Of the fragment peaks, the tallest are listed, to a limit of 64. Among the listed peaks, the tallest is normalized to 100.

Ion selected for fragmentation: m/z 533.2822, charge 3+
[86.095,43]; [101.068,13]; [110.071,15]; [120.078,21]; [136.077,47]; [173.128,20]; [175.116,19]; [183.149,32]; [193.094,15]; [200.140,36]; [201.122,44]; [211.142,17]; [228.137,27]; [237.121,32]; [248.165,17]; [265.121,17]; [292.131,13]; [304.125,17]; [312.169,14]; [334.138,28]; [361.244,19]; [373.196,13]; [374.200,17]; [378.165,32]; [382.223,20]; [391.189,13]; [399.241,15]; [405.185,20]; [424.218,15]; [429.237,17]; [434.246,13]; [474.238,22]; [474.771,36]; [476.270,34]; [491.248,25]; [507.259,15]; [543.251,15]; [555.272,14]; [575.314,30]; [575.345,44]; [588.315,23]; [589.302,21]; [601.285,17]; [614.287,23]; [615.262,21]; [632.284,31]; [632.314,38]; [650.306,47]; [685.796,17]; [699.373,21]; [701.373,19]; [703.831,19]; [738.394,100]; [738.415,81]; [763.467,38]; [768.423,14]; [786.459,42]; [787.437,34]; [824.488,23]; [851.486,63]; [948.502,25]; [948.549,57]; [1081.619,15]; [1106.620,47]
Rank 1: NLTYSAPLYVDITK
Confidence in the match: 99%
Lower-ranked matches: none
Formula: C74H116N16O23 | Monoisotopic mass: 1596.8399 Da | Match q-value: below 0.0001 | Protein: DNA-directed RNA polymerase II subunit RPB2 (POLR2B, P30876) | Position in protein: 117-130
Fragment assignments:
[86.095,43] imm(L/I); [101.068,13] n/a; [110.071,15] n/a; [120.078,21] n/a; [136.077,47] imm(Y); [173.128,20] n/a; [175.116,19] n/a; [183.149,32] n/a; [193.094,15] n/a; [200.140,36] a2; [201.122,44] n/a; [211.142,17] n/a; [228.137,27] b2; [237.121,32] n/a; [248.165,17] n/a; [265.121,17] n/a; [292.131,13] n/a; [304.125,17] n/a; [312.169,14] n/a; [334.138,28] n/a; [361.244,19] y3; [373.196,13] n/a; [374.200,17] n/a; [378.165,32] YVD internal; [382.223,20] n/a; [391.189,13] n/a; [399.241,15] n/a; [405.185,20] n/a; [424.218,15] n/a; [429.237,17] VDIT internal; [434.246,13] n/a; [474.238,22] b4-H2O; [474.771,36] y8(2+); [476.270,34] y4; [491.248,25] LYVD internal; [507.259,15] n/a; [543.251,15] n/a; [555.272,14] n/a; [575.314,30] n/a; [575.345,44] y5; [588.315,23] n/a; [589.302,21] n/a; [601.285,17] n/a; [614.287,23] n/a; [615.262,21] n/a; [632.284,31] n/a; [632.314,38] b6-H2O; [650.306,47] b6; [685.796,17] n/a; [699.373,21] n/a; [701.373,19] n/a; [703.831,19] n/a; [738.394,100] y6; [738.415,81] n/a; [763.467,38] n/a; [768.423,14] n/a; [786.459,42] n/a; [787.437,34] n/a; [824.488,23] n/a; [851.486,63] y7; [948.502,25] n/a; [948.549,57] y8; [1081.619,15] n/a; [1106.620,47] y10

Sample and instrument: Sample: Homo sapiens. Experimental condition: material: induced pluripotent stem cells; strain: 32R1-P32. Protein digestion was performed with trypsin. Source instrument: TripleTOF 5600.